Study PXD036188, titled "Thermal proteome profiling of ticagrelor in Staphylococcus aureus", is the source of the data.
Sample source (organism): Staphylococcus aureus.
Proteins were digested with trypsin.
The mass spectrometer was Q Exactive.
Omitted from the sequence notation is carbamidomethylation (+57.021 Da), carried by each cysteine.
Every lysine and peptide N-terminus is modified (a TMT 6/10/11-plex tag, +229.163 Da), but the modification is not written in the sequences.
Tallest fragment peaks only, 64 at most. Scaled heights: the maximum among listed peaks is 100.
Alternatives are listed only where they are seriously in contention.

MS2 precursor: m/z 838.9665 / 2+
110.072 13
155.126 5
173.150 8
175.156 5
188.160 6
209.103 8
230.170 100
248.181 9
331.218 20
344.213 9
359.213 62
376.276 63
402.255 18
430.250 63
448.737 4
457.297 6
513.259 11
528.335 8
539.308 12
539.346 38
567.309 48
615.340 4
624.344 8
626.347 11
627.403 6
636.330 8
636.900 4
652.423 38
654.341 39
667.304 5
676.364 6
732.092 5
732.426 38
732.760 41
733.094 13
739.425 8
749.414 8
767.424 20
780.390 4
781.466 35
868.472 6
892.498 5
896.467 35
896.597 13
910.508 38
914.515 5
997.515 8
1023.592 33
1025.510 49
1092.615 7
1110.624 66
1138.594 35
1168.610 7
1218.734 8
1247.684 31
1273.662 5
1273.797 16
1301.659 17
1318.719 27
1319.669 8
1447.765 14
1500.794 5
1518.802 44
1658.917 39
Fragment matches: y1+ +K 376.276, y3+ +LY 652.423, y4+ +E 781.466, y5+ +E 910.508, y6+ +L 1023.592, y7+ +S 1110.624, y8+ +H 1247.684, y8++ 624.344, y9+ +A 1318.719, b1+ +E 359.213, b2+ +A 430.250, b3+ +H 567.309, b4+ +S 654.341, b5+ +L 767.424, b6+ +E 896.467, b6++ 448.737, b7+ +E 1025.510, b7++ 513.259, b8+ +L 1138.594, b9+ +Y 1301.659, y5-H2O+ 892.498, y7-H2O+ 1092.615, y8-H2O++ 615.340, b4-H2O+ 636.330, b5-H2O+ 749.414, a1+ 331.218, a2+ 402.255, a3+ 539.308, a4+ 626.347, a5+ 739.425, a6+ 868.472, a7+ 997.515, a9+ 1273.662, internal AH 209.103, H immonium 110.072, cleaved tag 230.170
Matches:
* EAHSLEELYK - 99%
Mass error: -0.1 ppm
Observed mass: 1675.918 Da
Stretches of unproven order: none